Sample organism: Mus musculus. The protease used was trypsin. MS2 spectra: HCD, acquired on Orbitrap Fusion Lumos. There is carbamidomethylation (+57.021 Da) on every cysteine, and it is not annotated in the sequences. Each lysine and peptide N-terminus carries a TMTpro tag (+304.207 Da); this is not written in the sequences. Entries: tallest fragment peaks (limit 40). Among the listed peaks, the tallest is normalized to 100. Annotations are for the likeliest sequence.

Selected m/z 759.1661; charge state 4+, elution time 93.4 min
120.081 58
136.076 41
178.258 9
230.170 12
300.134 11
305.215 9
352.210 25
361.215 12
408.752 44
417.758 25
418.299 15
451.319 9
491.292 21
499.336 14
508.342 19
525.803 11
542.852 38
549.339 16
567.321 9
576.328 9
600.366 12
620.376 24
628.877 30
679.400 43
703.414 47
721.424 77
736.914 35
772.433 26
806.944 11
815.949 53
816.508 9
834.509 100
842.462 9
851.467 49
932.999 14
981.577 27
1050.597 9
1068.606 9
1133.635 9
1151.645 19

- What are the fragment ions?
  451.319 y1, 508.342 y2, 499.336 y4++, 542.852 y5++, 600.366 y6++, 628.877 y7++, 679.400 y8++, 736.914 y9++, 772.433 y10++, 815.949 y11++, 851.467 y12++, 932.999 y13++, 418.299 b1, 549.339 b2, 620.376 b3, 721.424 b4, 834.509 b5, 981.577 b6, 1068.606 b7, 806.944 y11-H2O++, 842.462 y12-H2O++, 703.414 b4-H2O, 1050.597 b7-H2O, 1151.645 b8-H2O, 120.081 imm. F, 136.076 imm. Y, 305.215 cleaved tag

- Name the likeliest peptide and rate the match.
  1) LMATLFSTYASADTGDSGKGK, almost certain, 99%

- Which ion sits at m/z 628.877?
  m/z 628.877 is labelled y7++, which refers to the last 7 residues (GDSGKGK), charge 2+.

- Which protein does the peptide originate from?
  Myosin-6 (Myh6, Q02566), residues 617 to 637.